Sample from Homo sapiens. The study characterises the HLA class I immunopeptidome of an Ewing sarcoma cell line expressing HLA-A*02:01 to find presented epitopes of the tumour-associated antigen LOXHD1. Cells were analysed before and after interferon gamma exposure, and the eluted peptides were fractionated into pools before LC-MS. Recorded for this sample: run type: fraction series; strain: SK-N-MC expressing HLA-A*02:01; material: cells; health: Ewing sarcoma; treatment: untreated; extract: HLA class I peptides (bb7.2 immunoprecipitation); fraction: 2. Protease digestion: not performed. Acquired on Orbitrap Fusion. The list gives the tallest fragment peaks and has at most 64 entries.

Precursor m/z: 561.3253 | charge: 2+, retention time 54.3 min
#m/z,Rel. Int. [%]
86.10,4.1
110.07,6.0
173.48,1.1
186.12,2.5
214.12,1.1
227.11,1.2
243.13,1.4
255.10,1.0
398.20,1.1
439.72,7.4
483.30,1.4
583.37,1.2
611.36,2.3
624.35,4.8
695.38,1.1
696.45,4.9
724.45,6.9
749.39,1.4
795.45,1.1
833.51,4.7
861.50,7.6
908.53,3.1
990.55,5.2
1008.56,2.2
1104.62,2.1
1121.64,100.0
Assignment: NVLRQLHEL (99%)
Modifications: none; Formula: C49H84N16O14; Explained intensity: 87%; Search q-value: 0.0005; Source protein: ER membrane protein complex subunit 1 (EMC1, Q8N766); Location: 657-665; Taxon: Homo sapiens; Precursor neutral mass: 1120.636 Da; Residues the ladder does not order: N1-V2
Fragment annotation:
m/z 86.10: L/I immonium
m/z 110.07: H immonium
m/z 186.12: a2
m/z 214.12: b2
m/z 243.13: y2-H2O
m/z 398.20: y3
m/z 483.30: b4
m/z 583.37: a5
m/z 611.36: b5
m/z 696.45: a6
m/z 724.45: b6
m/z 795.45: y6
m/z 833.51: a7
m/z 861.50: b7
m/z 908.53: y7
m/z 990.55: b8
m/z 1121.64: parent